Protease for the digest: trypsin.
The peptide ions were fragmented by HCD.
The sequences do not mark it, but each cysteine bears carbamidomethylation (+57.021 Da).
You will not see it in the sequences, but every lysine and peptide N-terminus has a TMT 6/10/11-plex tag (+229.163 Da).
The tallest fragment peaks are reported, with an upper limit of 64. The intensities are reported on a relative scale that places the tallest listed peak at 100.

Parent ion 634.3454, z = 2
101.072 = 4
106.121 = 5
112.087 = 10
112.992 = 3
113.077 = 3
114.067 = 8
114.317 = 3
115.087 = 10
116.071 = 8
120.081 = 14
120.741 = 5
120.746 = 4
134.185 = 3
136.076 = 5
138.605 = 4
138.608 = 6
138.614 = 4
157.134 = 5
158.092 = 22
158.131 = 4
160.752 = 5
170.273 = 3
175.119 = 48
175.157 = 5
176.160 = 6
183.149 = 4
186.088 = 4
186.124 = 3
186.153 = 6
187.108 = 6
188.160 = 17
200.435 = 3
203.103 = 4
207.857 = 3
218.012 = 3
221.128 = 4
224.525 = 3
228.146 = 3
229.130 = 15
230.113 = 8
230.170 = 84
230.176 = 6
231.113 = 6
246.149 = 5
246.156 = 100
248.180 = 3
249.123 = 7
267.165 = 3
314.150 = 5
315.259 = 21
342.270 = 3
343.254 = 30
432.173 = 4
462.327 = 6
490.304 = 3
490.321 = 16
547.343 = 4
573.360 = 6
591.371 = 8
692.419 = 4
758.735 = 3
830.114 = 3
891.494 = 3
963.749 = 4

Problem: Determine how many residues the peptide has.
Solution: Its length is 9 residues.

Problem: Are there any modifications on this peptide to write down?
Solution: No, none to report.

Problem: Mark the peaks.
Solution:
175.12 → y1 +R
246.16 → y2 +A
343.25 → b1 +L
490.32 → b2 +F
591.37 → b3 +T
692.42 → b4 +T
158.09 → y1-NH3
228.15 → y2-H2O
229.13 → y2-NH3
573.36 → b3-H2O
315.26 → a1
462.33 → a2
203.10 → int. TT
221.13 → int. FT-CO
230.11 → int. TQ
231.11 → int. FT-H2O
249.12 → int. FT
432.17 → int. TQSD
101.07 → Q immonium
112.09 → R-NH3 immonium
120.08 → F immonium
230.17 → cleaved tag

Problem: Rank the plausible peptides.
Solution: LFTTQSDAR
Probability correct: 0.98

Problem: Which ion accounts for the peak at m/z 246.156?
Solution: m/z 246.156 corresponds to y2, i.e. the last 2 residues (AR), charge 1+.

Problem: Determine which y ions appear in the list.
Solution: y1 and y2.

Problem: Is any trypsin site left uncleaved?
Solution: Missed sites: 0.